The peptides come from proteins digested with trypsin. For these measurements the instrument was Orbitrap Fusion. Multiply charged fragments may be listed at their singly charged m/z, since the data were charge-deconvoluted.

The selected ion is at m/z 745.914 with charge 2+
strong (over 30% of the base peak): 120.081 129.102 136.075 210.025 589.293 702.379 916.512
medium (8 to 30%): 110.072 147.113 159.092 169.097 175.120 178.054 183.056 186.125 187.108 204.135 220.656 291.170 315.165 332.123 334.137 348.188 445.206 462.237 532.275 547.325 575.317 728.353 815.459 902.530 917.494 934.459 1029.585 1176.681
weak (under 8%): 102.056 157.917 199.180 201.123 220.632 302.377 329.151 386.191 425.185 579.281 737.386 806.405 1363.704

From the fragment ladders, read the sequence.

The precursor ion (m/z 745.914, charge 2+) has a neutral mass of 1489.813 Da.

y series | from C-terminus | start H2O + H+ (19.018):
y1 147.113: +128.095 = K
y2 204.135: +57.022 = G
y3 291.170: +87.035 = S
y4 348.188: +57.018 = G
y6 532.275: +184.087 = a gap (could be P + S, in either order)
y7 589.293: +57.018 = G
y8 702.379: +113.086 = L/I
y9 815.459: +113.080 = L/I
y10 916.512: +101.053 = T
y11 1029.585: +113.073 = L/I
Gap from the last y ion to MH+: 461.24 = a gap, not read here

b ions in order from the N-terminus, measured from a proton (1.007):
b2 186.125: +185.118 = a gap (could be G + K, in either order)
b3 315.165: +129.040 = E
b4 462.237: +147.072 = F
b5 575.317: +113.080 = L/I
b? 902.530: +327.213 = a gap, not read here

Together the steps give <185.118>EFLTLLG<184.087>GSGK, with each open stretch written as its mass. Read L as L or I.

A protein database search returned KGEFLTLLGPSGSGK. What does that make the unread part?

KG weighs 185.116, for the gap of 185.118.
PS weighs 184.085, for the gap of 184.087.
Whole peptide: calculated 1489.814 Da, measured 1489.813.

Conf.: near certain, 99%
What each peak is:
- y1, 147.113
- y2, 204.135
- y3, 291.170
- y4, 348.188
- y6, 532.275
- y7, 589.293
- y8, 702.379
- y9, 815.459
- y10, 916.512
- y11, 1029.585
- y12, 1176.681
- b2, 186.125
- b3, 315.165
- b4, 462.237
- b5, 575.317
- b8, 902.530
- y1-18, 129.102
- y2-17, 187.108
- b2-17, 169.097
- b4-17, 445.206
- a5, 547.325
- imm(E), 102.056
- imm(F), 120.081